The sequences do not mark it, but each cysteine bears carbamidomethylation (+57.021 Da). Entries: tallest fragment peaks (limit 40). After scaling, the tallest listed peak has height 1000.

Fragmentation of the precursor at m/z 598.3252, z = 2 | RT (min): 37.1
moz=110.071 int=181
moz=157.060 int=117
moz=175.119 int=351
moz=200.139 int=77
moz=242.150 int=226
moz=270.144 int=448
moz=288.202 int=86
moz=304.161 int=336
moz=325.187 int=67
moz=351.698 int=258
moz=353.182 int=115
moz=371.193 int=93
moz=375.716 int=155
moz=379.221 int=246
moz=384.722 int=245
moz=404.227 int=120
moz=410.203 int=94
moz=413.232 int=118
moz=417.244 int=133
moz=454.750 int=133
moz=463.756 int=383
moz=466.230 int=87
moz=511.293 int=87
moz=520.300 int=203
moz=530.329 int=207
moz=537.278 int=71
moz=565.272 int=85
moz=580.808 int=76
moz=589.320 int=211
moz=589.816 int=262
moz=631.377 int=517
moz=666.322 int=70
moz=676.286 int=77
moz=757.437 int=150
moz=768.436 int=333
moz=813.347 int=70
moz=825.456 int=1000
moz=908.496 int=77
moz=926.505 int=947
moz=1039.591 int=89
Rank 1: [Acetyl]-NITGHTLLER (99%)
Modifications: acetylation on the N-terminus
Chemical formula: C51H86N16O17
Precursor mass error: +0.1 ppm
From protein: Malonate--CoA ligase ACSF3, mitochondrial (ACSF3, Q4G176)
Residues whose order the peaks leave open: none
Peak assignments:
moz=110.071 int=181 ion=immonium H
moz=157.060 int=117 ion=b1
moz=175.119 int=351 ion=y1
moz=200.139 int=77 ion=?
moz=242.150 int=226 ion=a2
moz=270.144 int=448 ion=b2
moz=288.202 int=86 ion=?
moz=304.161 int=336 ion=y2
moz=325.187 int=67 ion=?
moz=351.698 int=258 ion=?
moz=353.182 int=115 ion=b3-H2O
moz=371.193 int=93 ion=b3
moz=375.716 int=155 ion=y6-H2O++
moz=379.221 int=246 ion=?
moz=384.722 int=245 ion=y6++
moz=404.227 int=120 ion=y7-H2O++
moz=410.203 int=94 ion=b4-H2O
moz=413.232 int=118 ion=y7++
moz=417.244 int=133 ion=y3
moz=454.750 int=133 ion=y8-H2O++
moz=463.756 int=383 ion=y8++
moz=466.230 int=87 ion=?
moz=511.293 int=87 ion=y9-H2O++
moz=520.300 int=203 ion=y9++
moz=530.329 int=207 ion=y4
moz=537.278 int=71 ion=a5
moz=565.272 int=85 ion=b5
moz=580.808 int=76 ion=?
moz=589.320 int=211 ion=precursor-H2O++
moz=589.816 int=262 ion=precursor-NH3++
moz=631.377 int=517 ion=y5
moz=666.322 int=70 ion=b6
moz=676.286 int=77 ion=?
moz=757.437 int=150 ion=?
moz=768.436 int=333 ion=y6
moz=813.347 int=70 ion=?
moz=825.456 int=1000 ion=y7
moz=908.496 int=77 ion=y8-H2O
moz=926.505 int=947 ion=y8
moz=1039.591 int=89 ion=y9

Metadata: Organism of origin: Homo sapiens. Peptides were produced with trypsin as the protease. Frag. method: HCD.